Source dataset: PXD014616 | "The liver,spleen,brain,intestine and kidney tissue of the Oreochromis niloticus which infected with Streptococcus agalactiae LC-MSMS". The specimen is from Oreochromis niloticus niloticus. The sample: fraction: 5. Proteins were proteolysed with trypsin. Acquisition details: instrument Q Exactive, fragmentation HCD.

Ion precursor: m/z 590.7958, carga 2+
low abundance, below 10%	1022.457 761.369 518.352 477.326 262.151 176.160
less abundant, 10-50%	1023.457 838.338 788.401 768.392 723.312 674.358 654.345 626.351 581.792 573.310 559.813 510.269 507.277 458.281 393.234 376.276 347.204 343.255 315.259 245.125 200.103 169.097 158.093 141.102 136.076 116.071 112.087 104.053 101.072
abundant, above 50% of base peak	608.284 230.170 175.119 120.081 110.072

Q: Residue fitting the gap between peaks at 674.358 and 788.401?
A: Gap of 114.043 observed, consistent with residue mass 114.043 for asparagine (N).

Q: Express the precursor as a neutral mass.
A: 1179.577 Da, calculated as (m/z − 1.00728) × 2.

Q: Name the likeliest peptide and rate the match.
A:
1. (tmt)-LDDTNMSR [99%]

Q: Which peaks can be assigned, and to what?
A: 175.119 y1 | 262.151 y2 | 608.284 y5 | 723.312 y6 | 838.338 y7 | 343.255 b1 | 458.281 b2 | 573.310 b3 | 674.358 b4 | 788.401 b5 | 158.093 y1-NH3 | 245.125 y2-NH3 | 315.259 a1 | 581.792 parent-H2O²⁺ | 104.053 M immonium | 112.087 R-NH3 immonium | 230.170 intact tag

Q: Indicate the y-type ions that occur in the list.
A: y1, y2, y5, y6 and y7.

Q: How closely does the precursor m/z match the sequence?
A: Error +1.2 ppm vs. calculated m/z 590.7951.

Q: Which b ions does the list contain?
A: b1, b2, b3, b4 and b5.